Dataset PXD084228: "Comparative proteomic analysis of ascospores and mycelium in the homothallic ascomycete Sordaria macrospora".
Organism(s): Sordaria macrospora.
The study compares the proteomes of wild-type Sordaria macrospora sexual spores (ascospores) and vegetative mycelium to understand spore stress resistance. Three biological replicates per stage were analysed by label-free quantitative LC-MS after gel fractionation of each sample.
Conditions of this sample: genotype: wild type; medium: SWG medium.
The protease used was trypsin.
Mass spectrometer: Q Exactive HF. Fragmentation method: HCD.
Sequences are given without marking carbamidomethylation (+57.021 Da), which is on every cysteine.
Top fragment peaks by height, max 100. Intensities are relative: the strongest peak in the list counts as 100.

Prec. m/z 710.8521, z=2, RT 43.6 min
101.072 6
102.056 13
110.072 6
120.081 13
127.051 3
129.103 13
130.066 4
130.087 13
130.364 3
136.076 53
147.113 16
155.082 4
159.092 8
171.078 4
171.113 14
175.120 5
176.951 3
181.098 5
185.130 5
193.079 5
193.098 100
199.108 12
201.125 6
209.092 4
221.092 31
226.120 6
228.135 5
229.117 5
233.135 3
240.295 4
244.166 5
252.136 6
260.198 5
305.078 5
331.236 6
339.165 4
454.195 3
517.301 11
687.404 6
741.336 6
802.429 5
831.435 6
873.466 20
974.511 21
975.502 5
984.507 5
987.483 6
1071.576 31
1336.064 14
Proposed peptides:
* GYEPTAS(fo)GLADALK: 0.90
Modifications: formylation on S7; Formula: C62H97N15O23; Bond coverage: 10 of 13; Observed mass: 1419.690 Da; Residues whose order the peaks leave open: G1-Y2, G8-L9, A10-D11
Peak identities:
147.113	y1
260.198	y2
331.236	y3
517.301	y5
687.404	y7
802.429	y8
873.466	y9
974.511	y10
1071.576	y11
221.092	b2
129.103	y1-18
130.087	y1-17
193.098	a2
171.113	GL internal
181.098	PT-18 internal
185.130	LA internal
199.108	PT internal
102.056	E immonium
136.076	Y immonium